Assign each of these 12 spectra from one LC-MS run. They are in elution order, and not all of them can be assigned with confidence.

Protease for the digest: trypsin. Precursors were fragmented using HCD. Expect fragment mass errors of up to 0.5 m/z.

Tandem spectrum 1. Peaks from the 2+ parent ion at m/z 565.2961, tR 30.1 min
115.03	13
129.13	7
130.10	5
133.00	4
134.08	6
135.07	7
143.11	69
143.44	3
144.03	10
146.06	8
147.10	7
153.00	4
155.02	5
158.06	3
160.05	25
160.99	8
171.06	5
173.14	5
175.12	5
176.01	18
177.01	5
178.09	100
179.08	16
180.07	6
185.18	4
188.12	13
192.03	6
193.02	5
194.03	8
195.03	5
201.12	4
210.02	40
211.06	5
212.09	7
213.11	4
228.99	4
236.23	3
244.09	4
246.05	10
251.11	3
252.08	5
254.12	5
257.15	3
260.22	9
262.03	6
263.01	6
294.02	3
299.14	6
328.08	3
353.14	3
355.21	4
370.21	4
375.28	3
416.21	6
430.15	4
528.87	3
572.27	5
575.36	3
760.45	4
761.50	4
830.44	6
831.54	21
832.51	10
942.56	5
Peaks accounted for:
| m/z | ion |
|---|---|
| 260.22 | y2 |
| 375.28 | y3 |
| 575.36 | y5 |
| 760.45 | y7 |
| 831.54 | y8 |
| 171.06 | b1 |
| 299.14 | b2 |
| 370.21 | b3 |
| 129.13 | y1-H2O |
| 353.14 | b3-NH3 |
| 143.11 | a1 |
| 832.51 | y8 isotope |
Proposed sequence: [Carbamidomethyl]-LQAANAEDIK - 0.90

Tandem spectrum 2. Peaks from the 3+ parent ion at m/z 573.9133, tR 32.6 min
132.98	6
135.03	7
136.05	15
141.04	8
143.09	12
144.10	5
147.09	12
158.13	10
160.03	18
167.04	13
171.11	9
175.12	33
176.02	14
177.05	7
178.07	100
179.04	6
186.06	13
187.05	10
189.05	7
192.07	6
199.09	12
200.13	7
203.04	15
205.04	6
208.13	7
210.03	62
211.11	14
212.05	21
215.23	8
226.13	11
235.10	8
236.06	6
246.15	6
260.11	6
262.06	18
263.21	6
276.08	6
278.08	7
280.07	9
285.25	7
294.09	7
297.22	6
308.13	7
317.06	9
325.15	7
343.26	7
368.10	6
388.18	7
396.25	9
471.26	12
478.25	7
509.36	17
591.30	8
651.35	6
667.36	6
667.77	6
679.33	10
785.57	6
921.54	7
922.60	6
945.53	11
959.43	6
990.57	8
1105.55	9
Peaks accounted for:
| m/z | ion |
|---|---|
| 147.09 | y1 |
| 262.06 | y2 |
| 478.25 | y4 |
| 591.30 | y5 |
| 1105.55 | y8 |
| 203.04 | b2 |
| 317.06 | b3 |
| 308.13 | b7++ |
| 175.12 | a2 |
Proposed sequence: MANAGAVC[Carbamidomethyl]C[Carbamidomethyl]H[Carbamidomethyl]LSEDK - 0.40 or anything else - 0.60

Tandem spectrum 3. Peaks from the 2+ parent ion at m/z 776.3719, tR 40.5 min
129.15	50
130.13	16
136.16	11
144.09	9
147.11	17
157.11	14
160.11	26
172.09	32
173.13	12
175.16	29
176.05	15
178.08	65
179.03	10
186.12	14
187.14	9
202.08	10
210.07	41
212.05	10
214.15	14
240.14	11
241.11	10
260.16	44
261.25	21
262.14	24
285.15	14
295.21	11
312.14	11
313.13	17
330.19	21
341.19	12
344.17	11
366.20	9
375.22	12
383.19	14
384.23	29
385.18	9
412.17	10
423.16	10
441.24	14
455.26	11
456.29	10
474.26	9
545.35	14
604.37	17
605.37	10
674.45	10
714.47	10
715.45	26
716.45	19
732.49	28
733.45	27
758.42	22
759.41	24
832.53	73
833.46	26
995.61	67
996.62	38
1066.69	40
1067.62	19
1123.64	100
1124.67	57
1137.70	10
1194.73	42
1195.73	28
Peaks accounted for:
| m/z | ion |
|---|---|
| 175.16 | y1 |
| 474.26 | y3 |
| 545.35 | y4 |
| 674.45 | y5 |
| 832.53 | y7 |
| 995.61 | y8 |
| 1066.69 | y9 |
| 1123.64 | y10 |
| 1194.73 | y11 |
| 157.11 | b2 |
| 341.19 | b4-NH3 |
| 759.41 | b9-H2O |
| 129.15 | a2 |
| 330.19 | a4 |
| 136.16 | imm. Y |
| 833.46 | y7 isotope |
| 996.62 | y8 isotope |
| 1067.62 | y9 isotope |
| 1124.67 | y10 isotope |
| 1195.73 | y11 isotope |
Proposed sequence: VGSNAGAYGTEALE[Carbamidomethyl]R - 0.75 or anything else - 0.25

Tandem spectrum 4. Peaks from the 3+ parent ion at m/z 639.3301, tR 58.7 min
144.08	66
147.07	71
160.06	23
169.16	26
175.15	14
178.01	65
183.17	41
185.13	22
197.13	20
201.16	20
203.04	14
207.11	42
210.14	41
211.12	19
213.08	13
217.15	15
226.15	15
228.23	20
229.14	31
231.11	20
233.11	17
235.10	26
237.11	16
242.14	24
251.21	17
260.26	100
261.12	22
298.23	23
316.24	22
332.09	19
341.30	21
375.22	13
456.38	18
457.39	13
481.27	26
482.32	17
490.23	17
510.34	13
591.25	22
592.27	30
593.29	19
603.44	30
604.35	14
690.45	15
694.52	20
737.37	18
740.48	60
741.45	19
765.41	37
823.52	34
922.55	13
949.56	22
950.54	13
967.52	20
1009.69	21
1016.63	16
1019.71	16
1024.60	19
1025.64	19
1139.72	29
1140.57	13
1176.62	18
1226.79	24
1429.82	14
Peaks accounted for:
| m/z | ion |
|---|---|
| 147.07 | y1 |
| 260.26 | y2 |
| 375.22 | y3 |
| 490.23 | y4 |
| 603.44 | y5 |
| 740.48 | y6 |
| 967.52 | y8 |
| 1024.60 | y9 |
| 1139.72 | y10 |
| 1226.79 | y11 |
| 228.23 | b2 |
| 341.30 | b3 |
| 456.38 | b4 |
| 229.14 | b4++ |
| 690.45 | b6 |
| 949.56 | b9 |
| 1176.62 | b11 |
| 604.35 | y5 isotope |
| 741.45 | y6 isotope |
| 950.54 | b9 isotope |
| 1140.57 | y10 isotope |
Proposed sequence: KVLDSFSN[Deamidated]GVQHLDDLK - 0.98

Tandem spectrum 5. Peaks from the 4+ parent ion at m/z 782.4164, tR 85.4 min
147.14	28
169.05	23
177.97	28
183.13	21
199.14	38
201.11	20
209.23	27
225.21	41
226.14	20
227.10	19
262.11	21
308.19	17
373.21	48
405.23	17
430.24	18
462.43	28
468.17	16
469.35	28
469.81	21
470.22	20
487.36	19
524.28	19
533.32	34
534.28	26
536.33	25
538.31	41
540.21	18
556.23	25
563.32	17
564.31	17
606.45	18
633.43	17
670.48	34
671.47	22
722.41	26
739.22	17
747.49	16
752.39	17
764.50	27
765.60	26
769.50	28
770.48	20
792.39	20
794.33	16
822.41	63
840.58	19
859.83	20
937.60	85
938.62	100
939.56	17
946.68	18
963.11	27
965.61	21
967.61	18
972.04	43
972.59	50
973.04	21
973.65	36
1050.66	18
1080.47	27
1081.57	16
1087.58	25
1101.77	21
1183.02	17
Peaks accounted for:
| m/z | ion |
|---|---|
| 147.14 | y1 |
| 262.11 | y2 |
| 462.43 | y4 |
| 533.32 | y5 |
| 670.48 | y6 |
| 769.50 | y7 |
| 840.58 | y8 |
| 937.60 | y9 |
| 469.35 | y9++ |
| 938.62 | y25+++ |
| 538.31 | b5 |
| 764.50 | b7 |
| 209.23 | b2-H2O |
| 633.43 | b6-H2O |
| 946.68 | b9-H2O |
| 199.14 | a2 |
Proposed sequence: LLSHSLLVTLAC[Carbamidomethyl]H[Carbamidomethyl]LPNDFTPAVHASLDK - 0.55 or LLSHSLLVTLAC[Carbamidomethyl]HLPND[Carbamidomethyl]FTPAVHASLDK - 0.10 or anything else - 0.35

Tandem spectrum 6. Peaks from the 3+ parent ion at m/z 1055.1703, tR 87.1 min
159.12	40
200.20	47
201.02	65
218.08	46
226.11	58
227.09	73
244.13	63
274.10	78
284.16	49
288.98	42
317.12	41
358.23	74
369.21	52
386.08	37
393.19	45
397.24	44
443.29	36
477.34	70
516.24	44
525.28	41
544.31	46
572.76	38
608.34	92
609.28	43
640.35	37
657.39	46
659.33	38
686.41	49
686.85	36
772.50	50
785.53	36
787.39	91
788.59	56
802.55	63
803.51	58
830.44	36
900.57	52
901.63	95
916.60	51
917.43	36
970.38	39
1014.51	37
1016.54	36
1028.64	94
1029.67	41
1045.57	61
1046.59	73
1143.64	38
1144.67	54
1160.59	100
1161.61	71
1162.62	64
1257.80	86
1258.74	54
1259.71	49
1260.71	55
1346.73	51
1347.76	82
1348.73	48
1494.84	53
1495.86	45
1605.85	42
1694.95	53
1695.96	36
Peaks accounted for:
| m/z | ion |
|---|---|
| 218.08 | y2 |
| 477.34 | y5 |
| 608.34 | y6 |
| 802.55 | y8 |
| 1046.59 | y10 |
| 1260.71 | y12 |
| 1494.84 | y14 |
| 1694.95 | y16 |
| 244.13 | b2 |
| 640.35 | b6 |
| 787.39 | b7 |
| 900.57 | b8 |
| 1028.64 | b9 |
| 1143.64 | b10 |
| 1257.80 | b11 |
| 200.20 | y2-H2O |
| 1347.76 | y13 or y25++ |
| 609.28 | y6 isotope |
| 1029.67 | b9 isotope |
| 1258.74 | b11 isotope |
| 1495.86 | y14 isotope |
| 1695.96 | y16 isotope |
Proposed sequence: KDPEGLFLQDNIVAEFSVDEN[Deamidated]GHMSATAK - 0.75 or KDPEGLFLQ[Deamidated]DNIVAEFSVDENGHMSATAK - 0.10 or KDPEGLFLQDN[Deamidated]IVAEFSVDENGHMSATAK - 0.10

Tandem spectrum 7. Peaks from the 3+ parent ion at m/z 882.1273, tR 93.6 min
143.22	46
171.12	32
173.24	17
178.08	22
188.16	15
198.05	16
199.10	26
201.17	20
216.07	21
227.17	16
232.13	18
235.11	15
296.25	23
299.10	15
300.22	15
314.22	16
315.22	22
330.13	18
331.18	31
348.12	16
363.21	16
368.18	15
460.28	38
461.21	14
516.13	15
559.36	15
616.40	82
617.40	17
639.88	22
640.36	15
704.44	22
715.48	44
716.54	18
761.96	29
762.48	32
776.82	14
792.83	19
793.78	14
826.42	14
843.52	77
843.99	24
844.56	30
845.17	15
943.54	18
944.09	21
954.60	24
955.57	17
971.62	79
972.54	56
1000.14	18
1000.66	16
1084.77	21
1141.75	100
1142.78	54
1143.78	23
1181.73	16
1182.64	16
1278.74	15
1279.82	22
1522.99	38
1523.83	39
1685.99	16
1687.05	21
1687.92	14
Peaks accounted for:
| m/z | ion |
|---|---|
| 232.13 | y2 |
| 331.18 | y3 |
| 460.28 | y4 |
| 559.36 | y5 |
| 616.40 | y6 |
| 715.48 | y7 |
| 843.52 | y8 |
| 971.62 | y9 |
| 1084.77 | y10 |
| 1141.75 | y11 |
| 1278.74 | y12 |
| 639.88 | y12++ |
| 704.44 | y13++ |
| 1522.99 | y14 |
| 761.96 | y14++ |
| 1685.99 | y15 |
| 943.54 | y17++ |
| 1000.14 | y18++ |
| 171.12 | b2 |
| 299.10 | b3 |
| 314.22 | y3-NH3 |
| 826.42 | y8-NH3 |
| 954.60 | y9-NH3 |
| 368.18 | b4-H2O |
| 143.22 | a2 |
| 461.21 | y4 isotope |
| 617.40 | y6 isotope |
| 716.54 | y7 isotope |
| 955.57 | y9-NH3 isotope |
| 972.54 | y9 isotope |
| 1142.78 | y11 isotope |
| 1523.83 | y14 isotope |
Proposed sequence: GIQSFLLSIYN[Deamidated]EHGIQQVGVEVGR - 0.65 or GIQSFLLSIYNEHGIQQ[Deamidated]VGVEVGR - 0.25 or GIQSFLLSIYNEHGIQ[Deamidated]QVGVEVGR - 0.05

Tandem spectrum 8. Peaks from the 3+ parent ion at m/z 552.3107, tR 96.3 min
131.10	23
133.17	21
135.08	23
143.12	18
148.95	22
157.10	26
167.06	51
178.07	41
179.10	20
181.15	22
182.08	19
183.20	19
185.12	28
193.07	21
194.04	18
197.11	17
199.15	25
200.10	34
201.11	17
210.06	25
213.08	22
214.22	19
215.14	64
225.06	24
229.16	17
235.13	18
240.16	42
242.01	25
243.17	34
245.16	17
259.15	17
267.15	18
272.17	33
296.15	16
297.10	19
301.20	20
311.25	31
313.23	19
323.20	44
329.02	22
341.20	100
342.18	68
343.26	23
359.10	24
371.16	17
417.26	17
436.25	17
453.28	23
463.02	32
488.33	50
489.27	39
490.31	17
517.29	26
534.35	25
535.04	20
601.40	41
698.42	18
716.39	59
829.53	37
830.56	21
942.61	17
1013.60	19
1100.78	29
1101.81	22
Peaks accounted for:
| m/z | ion |
|---|---|
| 341.20 | y2 |
| 488.33 | y3 |
| 601.40 | y4 |
| 301.20 | y4++ |
| 716.39 | y5 |
| 829.53 | y6 |
| 942.61 | y7 |
| 1013.60 | y8 |
| 1100.78 | y9 |
| 243.17 | b2 |
| 371.16 | b3 |
| 323.20 | y2-H2O |
| 215.14 | a2 |
| 830.56 | y6 isotope |
| 1101.81 | y9 isotope |
Proposed sequence: LEQAISALIDLFH[Carbamidomethyl]K - 0.70 or anything else - 0.30

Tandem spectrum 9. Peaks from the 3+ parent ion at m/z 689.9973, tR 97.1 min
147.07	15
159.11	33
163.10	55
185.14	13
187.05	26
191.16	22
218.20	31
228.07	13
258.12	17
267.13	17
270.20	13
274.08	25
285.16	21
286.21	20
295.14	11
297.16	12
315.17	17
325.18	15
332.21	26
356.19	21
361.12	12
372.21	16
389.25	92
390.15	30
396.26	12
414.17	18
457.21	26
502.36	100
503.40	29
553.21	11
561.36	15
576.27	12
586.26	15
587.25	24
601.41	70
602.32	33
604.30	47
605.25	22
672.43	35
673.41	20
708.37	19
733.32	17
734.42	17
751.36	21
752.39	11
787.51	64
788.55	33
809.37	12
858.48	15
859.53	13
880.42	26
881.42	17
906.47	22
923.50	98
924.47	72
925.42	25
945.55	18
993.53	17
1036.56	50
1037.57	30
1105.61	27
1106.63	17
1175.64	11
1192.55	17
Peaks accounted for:
| m/z | ion |
|---|---|
| 147.07 | y1 |
| 218.20 | y2 |
| 332.21 | y3 |
| 389.25 | y4 |
| 502.36 | y5 |
| 601.41 | y6 |
| 672.43 | y7 |
| 787.51 | y8 |
| 858.48 | y9 |
| 945.55 | y10 |
| 191.16 | b1 |
| 604.30 | b4 |
| 751.36 | b5 |
| 923.50 | b7 |
| 1036.56 | b8 |
| 734.42 | b13++ |
| 315.17 | y3-NH3 |
| 372.21 | y4-NH3 |
| 586.26 | b4-H2O |
| 1192.55 | b10-H2O |
| 163.10 | a1 |
| 576.27 | a4 |
| 733.32 | b5-H2O or y15++ |
| 390.15 | y4 isotope |
| 503.40 | y5 isotope |
| 602.32 | y6 isotope |
| 605.25 | b4 isotope |
| 673.41 | y7 isotope |
| 752.39 | b5 isotope |
| 788.55 | y8 isotope |
| 924.47 | b7 isotope |
| 1037.57 | b8 isotope |
Proposed sequence: [Carbamyl]-FFEHFGDLSSADAVLGNAK - 0.50 or anything else - 0.50

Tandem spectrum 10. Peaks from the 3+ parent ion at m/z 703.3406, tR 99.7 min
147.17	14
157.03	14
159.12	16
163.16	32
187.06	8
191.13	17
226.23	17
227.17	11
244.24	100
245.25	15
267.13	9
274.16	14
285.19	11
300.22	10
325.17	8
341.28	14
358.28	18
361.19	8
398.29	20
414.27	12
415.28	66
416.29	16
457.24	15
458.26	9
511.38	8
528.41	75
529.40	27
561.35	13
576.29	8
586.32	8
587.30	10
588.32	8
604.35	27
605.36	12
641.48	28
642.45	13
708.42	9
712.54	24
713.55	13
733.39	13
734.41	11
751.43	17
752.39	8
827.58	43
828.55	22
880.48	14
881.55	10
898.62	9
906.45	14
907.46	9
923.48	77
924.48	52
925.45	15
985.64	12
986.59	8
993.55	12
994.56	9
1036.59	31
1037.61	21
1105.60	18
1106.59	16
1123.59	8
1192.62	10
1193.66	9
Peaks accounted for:
| m/z | ion |
|---|---|
| 147.17 | y1 |
| 244.24 | y2 |
| 358.28 | y3 |
| 415.28 | y4 |
| 528.41 | y5 |
| 641.48 | y6 |
| 712.54 | y7 |
| 827.58 | y8 |
| 898.62 | y9 |
| 985.64 | y10 |
| 191.13 | b1 |
| 604.35 | b4 |
| 751.43 | b5 |
| 923.48 | b7 |
| 1036.59 | b8 |
| 1123.59 | b9 |
| 226.23 | y2-H2O |
| 341.28 | y3-NH3 |
| 398.29 | y4-NH3 |
| 511.38 | y5-NH3 |
| 586.32 | b4-H2O |
| 733.39 | b5-H2O |
| 1105.60 | b9-H2O |
| 1192.62 | b10-H2O |
| 163.16 | a1 |
| 416.29 | y4 isotope |
| 529.40 | y5 isotope |
| 605.36 | b4 isotope |
| 642.45 | y6 isotope |
| 713.55 | y7 isotope |
| 752.39 | b5 isotope |
| 828.55 | y8 isotope |
| 924.48 | b7 isotope |
| 986.59 | y10 isotope |
| 1037.61 | b8 isotope |
| 1193.66 | b10-H2O isotope |
Proposed sequence: [Carbamyl]-FFEHFGDLSSADAILGNPK - 0.75 or anything else - 0.25

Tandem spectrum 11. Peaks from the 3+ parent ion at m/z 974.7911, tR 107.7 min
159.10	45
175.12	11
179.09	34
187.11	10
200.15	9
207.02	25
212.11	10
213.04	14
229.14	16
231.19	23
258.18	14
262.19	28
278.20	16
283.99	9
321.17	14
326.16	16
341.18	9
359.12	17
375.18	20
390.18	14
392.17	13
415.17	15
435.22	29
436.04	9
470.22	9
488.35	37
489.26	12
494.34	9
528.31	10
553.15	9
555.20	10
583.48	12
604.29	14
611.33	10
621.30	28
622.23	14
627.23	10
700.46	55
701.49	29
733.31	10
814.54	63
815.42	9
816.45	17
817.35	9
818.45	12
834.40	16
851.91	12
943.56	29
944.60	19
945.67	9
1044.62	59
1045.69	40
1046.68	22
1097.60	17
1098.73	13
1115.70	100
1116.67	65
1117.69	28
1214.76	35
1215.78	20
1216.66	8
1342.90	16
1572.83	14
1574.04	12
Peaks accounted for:
| m/z | ion |
|---|---|
| 175.12 | y1 |
| 262.19 | y2 |
| 375.18 | y3 |
| 488.35 | y4 |
| 700.46 | y6 |
| 814.54 | y7 |
| 943.56 | y8 |
| 1044.62 | y9 |
| 1115.70 | y10 |
| 1214.76 | y11 |
| 1572.83 | y14 |
| 207.02 | b1 |
| 321.17 | b2 |
| 435.22 | b3 |
| 621.30 | b4 |
| 1097.60 | y10-H2O |
| 604.29 | b4-NH3 |
| 733.31 | b5-NH3 |
| 834.40 | b6-NH3 |
| 179.09 | a1 |
| 159.10 | imm. W |
| 436.04 | b3 isotope |
| 489.26 | y4 isotope |
| 622.23 | b4 isotope |
| 701.49 | y6 isotope |
| 815.42 | y7 isotope |
| 944.60 | y8 isotope |
| 1045.69 | y9 isotope |
| 1098.73 | y10-H2O isotope |
| 1116.67 | y10 isotope |
| 1215.78 | y11 isotope |
Proposed sequence: [Carbamyl]-YNNWETIEAWTEQVATENPDLISR - 0.80 or anything else - 0.20

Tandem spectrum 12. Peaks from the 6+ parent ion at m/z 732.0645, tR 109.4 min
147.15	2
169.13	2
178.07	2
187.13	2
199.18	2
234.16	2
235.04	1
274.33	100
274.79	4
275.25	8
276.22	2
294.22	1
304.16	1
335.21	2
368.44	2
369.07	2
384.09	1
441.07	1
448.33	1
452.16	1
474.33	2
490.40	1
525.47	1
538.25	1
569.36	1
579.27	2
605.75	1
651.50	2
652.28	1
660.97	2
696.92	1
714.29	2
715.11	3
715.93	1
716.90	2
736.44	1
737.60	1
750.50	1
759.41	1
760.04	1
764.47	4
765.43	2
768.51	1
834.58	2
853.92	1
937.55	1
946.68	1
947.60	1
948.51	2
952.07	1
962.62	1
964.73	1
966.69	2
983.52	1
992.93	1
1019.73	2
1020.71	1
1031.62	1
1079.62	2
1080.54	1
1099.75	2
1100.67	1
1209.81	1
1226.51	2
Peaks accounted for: nothing assigned
Proposed sequence: not identified